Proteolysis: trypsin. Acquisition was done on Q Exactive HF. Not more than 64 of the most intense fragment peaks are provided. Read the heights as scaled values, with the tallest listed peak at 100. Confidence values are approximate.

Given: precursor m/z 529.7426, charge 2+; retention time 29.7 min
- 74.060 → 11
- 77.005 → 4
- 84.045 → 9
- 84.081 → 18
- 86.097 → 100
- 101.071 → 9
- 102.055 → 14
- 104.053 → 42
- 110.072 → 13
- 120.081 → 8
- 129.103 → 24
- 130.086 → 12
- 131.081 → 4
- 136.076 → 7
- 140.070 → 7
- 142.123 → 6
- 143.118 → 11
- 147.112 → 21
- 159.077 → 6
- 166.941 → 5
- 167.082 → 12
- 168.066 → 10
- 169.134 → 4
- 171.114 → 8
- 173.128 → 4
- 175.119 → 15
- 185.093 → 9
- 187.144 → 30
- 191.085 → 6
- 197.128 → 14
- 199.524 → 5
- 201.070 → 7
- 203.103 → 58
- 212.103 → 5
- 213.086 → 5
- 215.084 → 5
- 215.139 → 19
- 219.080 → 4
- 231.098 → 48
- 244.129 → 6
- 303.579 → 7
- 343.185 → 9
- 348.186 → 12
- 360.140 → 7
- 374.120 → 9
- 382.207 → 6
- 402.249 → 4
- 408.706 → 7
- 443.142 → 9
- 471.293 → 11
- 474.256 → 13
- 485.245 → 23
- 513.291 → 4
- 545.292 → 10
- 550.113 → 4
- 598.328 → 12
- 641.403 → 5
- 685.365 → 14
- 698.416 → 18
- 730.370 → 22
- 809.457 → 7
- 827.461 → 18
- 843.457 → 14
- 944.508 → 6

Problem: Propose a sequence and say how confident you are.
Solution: (-17.03)-QMMSIHNSK (99%)

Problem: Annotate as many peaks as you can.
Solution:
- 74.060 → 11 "?"
- 77.005 → 4 "?"
- 84.045 → 9 "a1"
- 84.081 → 18 "imm(K-NH3)"
- 86.097 → 100 "imm(L/I)"
- 101.071 → 9 "imm(Q)"
- 102.055 → 14 "?"
- 104.053 → 42 "imm(M)"
- 110.072 → 13 "imm(H)"
- 120.081 → 8 "?"
- 129.103 → 24 "y1-H2O"
- 130.086 → 12 "y1-NH3"
- 131.081 → 4 "?"
- 136.076 → 7 "?"
- 140.070 → 7 "?"
- 142.123 → 6 "?"
- 143.118 → 11 "?"
- 147.112 → 21 "y1"
- 159.077 → 6 "?"
- 166.941 → 5 "?"
- 167.082 → 12 "?"
- 168.066 → 10 "?"
- 169.134 → 4 "?"
- 171.114 → 8 "?"
- 173.128 → 4 "?"
- 175.119 → 15 "?"
- 185.093 → 9 "?"
- 187.144 → 30 "?"
- 191.085 → 6 "?"
- 197.128 → 14 "?"
- 199.524 → 5 "?"
- 201.070 → 7 "?"
- 203.103 → 58 "?"
- 212.103 → 5 "?"
- 213.086 → 5 "?"
- 215.084 → 5 "a2"
- 215.139 → 19 "?"
- 219.080 → 4 "?"
- 231.098 → 48 "?"
- 244.129 → 6 "?"
- 303.579 → 7 "?"
- 343.185 → 9 "y6++"
- 348.186 → 12 "y3"
- 360.140 → 7 "?"
- 374.120 → 9 "b3"
- 382.207 → 6 "?"
- 402.249 → 4 "?"
- 408.706 → 7 "y7++"
- 443.142 → 9 "b4-H2O"
- 471.293 → 11 "?"
- 474.256 → 13 "?"
- 485.245 → 23 "y4"
- 513.291 → 4 "?"
- 545.292 → 10 "?"
- 550.113 → 4 "?"
- 598.328 → 12 "y5"
- 641.403 → 5 "?"
- 685.365 → 14 "y6"
- 698.416 → 18 "?"
- 730.370 → 22 "?"
- 809.457 → 7 "?"
- 827.461 → 18 "?"
- 843.457 → 14 "?"
- 944.508 → 6 "?"
Probable co-eluting peptide: ITIGQAPTEK [z=2] - b2 215.14, y4 474.26, y5 545.29, y7 730.37, y8 843.46, y9 944.51